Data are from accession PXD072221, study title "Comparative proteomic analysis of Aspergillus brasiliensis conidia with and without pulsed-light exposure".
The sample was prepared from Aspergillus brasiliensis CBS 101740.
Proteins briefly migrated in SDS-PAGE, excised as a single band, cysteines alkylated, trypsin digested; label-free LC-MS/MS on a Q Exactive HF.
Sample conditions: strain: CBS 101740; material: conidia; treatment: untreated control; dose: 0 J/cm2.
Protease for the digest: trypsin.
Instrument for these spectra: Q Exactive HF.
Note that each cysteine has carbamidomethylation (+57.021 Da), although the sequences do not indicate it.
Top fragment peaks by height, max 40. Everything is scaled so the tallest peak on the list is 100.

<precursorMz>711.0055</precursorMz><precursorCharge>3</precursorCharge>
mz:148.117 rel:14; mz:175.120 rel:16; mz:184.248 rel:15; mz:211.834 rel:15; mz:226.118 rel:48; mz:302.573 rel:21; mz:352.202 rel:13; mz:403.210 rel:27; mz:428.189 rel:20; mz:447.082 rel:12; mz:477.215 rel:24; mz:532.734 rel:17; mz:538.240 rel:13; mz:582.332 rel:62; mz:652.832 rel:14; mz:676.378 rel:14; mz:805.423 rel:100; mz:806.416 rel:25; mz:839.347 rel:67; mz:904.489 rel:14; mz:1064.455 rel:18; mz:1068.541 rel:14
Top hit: VDANHGMNPQYVPNSFVNK (prob. 60%); other (prob. 40%)
Measured neutral mass: 2129.995 Da
Interpreted peaks: int PQ 226.118 | y7^2 403.210 | b10^2 532.734 | y7 805.423 | b8 839.347 | y8 904.489 | b10 1064.455